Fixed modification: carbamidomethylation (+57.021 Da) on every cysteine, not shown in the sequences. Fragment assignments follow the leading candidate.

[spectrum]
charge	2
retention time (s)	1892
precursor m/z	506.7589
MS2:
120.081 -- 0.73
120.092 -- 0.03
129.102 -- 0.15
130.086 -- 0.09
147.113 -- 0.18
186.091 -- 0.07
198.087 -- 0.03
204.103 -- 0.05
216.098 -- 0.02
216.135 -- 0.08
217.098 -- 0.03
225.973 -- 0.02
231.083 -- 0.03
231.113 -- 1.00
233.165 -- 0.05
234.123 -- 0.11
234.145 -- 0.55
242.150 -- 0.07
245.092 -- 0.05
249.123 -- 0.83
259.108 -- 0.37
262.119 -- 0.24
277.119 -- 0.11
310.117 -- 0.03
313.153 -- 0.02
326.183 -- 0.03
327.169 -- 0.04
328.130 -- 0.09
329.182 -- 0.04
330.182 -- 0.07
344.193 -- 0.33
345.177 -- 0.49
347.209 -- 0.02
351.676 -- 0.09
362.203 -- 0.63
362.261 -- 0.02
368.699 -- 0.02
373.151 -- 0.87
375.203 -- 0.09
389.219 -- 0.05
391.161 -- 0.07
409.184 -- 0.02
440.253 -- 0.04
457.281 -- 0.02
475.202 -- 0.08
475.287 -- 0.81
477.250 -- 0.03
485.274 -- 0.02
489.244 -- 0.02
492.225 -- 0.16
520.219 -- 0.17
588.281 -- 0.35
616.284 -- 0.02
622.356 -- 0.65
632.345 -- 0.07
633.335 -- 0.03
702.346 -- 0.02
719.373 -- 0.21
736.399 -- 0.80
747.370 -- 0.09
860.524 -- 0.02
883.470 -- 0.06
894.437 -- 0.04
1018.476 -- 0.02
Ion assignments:
147.113  y1
234.145  y2
362.203  y3
475.287  y4
622.356  y5
736.399  y6
368.699  y6++
883.470  y7
277.119  b2
391.161  b3
129.102  y1-H2O
130.086  y1-NH3
216.135  y2-H2O
344.193  y3-H2O
345.177  y3-NH3
457.281  y4-H2O
719.373  y6-NH3
259.108  b2-H2O
373.151  b3-H2O
520.219  b4-H2O
249.123  a2
198.087  internal QS-H2O
216.098  internal QS
234.123  internal FN-CO
242.150  internal IQ
262.119  internal FN
329.182  internal IQS
375.203  internal NFI
389.219  internal FIQ
409.184  internal FNF
120.081  imm. F
Best hit: EFNFIQSK (confidence 99%)
Calculated monoisotopic mass: 1011.5025 Da
Bond coverage: 7 of 7
Precursor neutral mass: 1011.503 Da

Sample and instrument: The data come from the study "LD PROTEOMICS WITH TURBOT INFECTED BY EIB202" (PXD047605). Species of origin: Scophthalmus maximus. Sample details: material: liver lipid droplets; time: 48 hours post-injection; treatment: PBS injection (control). Cleavage enzyme: trypsin. Instrument: Q Exactive HF (fragmentation by HCD).